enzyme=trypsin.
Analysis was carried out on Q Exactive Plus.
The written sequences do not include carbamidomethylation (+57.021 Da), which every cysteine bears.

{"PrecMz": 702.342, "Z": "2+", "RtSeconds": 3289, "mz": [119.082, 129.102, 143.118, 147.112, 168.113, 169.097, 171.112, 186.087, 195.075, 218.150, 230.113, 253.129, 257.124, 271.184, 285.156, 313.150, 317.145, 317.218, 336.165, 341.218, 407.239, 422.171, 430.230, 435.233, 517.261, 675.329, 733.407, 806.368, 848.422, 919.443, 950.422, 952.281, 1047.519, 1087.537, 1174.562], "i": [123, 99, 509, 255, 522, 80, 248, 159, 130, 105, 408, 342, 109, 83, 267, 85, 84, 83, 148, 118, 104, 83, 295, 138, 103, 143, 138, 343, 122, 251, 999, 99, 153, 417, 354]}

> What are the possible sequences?
TQSPAIMSASPGEK
Confidence: very strong

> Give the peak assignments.
129.102 is y1-H2O | 147.112 is y1 | 230.113 is b2 | 313.150 is internal QSP | 317.145 is b3 | 430.230 is y4 | 517.261 is y5 | 675.329 is y7 | 806.368 is y8 | 919.443 is y9 | 1087.537 is y11 | 1174.562 is y12

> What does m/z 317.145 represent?
That's b3 at m/z 317.145, in other words the first 3 residues (TQS), charge 1+.